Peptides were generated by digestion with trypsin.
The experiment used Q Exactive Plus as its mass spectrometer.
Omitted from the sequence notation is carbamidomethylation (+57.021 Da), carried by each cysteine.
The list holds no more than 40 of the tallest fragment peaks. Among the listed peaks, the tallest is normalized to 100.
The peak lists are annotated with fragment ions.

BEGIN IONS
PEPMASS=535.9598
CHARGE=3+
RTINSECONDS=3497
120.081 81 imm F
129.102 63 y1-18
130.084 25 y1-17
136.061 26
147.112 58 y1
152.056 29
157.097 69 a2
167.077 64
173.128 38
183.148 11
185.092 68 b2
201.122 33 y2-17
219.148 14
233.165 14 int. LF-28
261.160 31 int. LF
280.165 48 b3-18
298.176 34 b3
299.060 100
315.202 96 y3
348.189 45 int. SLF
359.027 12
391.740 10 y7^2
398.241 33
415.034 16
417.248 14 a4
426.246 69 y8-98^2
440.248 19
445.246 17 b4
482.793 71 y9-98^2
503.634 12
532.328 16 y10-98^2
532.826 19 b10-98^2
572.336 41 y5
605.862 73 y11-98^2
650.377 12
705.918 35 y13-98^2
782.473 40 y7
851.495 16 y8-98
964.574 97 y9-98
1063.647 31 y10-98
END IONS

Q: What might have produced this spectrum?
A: PSLFVLS(+79.97)PIKEPAK
Conf.: 99%

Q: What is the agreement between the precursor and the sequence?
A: Theoretical m/z = 535.9599, thus error = -0.2 ppm.